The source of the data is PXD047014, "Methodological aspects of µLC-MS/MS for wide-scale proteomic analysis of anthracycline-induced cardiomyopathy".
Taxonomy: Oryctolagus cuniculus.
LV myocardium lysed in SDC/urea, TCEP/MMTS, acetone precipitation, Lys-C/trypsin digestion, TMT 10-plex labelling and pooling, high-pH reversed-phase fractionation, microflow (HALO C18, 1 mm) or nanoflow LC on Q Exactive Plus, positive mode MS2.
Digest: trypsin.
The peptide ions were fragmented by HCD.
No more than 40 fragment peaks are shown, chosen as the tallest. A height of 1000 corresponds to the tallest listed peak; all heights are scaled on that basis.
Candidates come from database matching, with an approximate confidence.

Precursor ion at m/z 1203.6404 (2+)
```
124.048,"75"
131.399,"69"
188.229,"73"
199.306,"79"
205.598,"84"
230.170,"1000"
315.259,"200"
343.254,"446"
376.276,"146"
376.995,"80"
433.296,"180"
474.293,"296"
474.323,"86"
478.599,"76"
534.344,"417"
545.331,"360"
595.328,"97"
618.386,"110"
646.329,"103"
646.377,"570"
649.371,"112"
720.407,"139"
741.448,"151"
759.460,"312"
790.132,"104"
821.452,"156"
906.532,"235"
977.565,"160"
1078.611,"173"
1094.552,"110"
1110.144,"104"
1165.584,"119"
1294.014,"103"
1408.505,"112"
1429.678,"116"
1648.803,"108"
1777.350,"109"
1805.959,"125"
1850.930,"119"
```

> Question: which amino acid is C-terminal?
K (lysine).

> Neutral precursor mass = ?
It comes to 2405.266 Da, via (m/z − 1.00728) × 2.

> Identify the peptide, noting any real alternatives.
(+229.16)-LMATLFATYASADTADTGK(+229.16) (prob. 99%)

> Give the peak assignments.
y1 376.276, y2 433.296, y3 534.344, y4 649.371, y5 720.407, y6 821.452, y9 1094.552, y10 1165.584, y12 1429.678, b1 343.254, b2 474.293, b3 545.331, b4 646.377, b5 759.460, b6 906.532, b7 977.565, b8 1078.611, b5-H2O 741.448, a1 315.259, a4 618.386, whole tag 230.170

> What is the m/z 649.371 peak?
The ion observed at m/z 649.371 is y4. It represents the last 4 residues (DTGK), charge 1+.

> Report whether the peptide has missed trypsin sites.
No, none.

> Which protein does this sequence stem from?
Myosin heavy chain (myh6, Q9MYS5), residues 31 to 49.

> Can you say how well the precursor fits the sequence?
Taking 1203.6350 as the calculated m/z, the error equals +4.5 ppm.